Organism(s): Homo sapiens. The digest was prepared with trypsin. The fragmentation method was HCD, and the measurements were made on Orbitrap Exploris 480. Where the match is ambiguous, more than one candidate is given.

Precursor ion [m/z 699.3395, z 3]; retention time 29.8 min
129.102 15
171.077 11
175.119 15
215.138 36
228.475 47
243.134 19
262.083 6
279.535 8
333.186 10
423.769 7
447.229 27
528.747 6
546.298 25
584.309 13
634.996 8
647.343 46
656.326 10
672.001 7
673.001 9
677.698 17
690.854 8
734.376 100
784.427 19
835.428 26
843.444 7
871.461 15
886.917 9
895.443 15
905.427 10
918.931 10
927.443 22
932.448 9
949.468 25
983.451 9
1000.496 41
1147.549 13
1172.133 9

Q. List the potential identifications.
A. LENARLSSEM(ox)NTSTVNSAR (prob. 0.99)

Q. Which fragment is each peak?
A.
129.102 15 n/a
171.077 11 n/a
175.119 15 y1
215.138 36 a2
228.475 47 n/a
243.134 19 b2
262.083 6 internal M(ox)N
279.535 8 n/a
333.186 10 y3
423.769 7 n/a
447.229 27 y4
528.747 6 n/a
546.298 25 y5
584.309 13 b5
634.996 8 n/a
647.343 46 y6
656.326 10 n/a
672.001 7 n/a
673.001 9 n/a
677.698 17 n/a
690.854 8 n/a
734.376 100 y7
784.427 19 b7
835.428 26 y8
843.444 7 n/a
871.461 15 b8
886.917 9 n/a
895.443 15 y17-64^2+
905.427 10 n/a
918.931 10 y17-17^2+
927.443 22 y17^2+
932.448 9 y9-17
949.468 25 y9
983.451 9 y18-17^2+
1000.496 41 b9
1147.549 13 b10
1172.133 9 n/a

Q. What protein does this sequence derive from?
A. Lamin-B1 (LMNB1, P20700), residues 272 to 290.

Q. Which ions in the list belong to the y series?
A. y1, y3, y4, y5, y6, y7, y8, y9 and y17.

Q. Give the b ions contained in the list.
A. b2, b5, b7, b8, b9 and b10.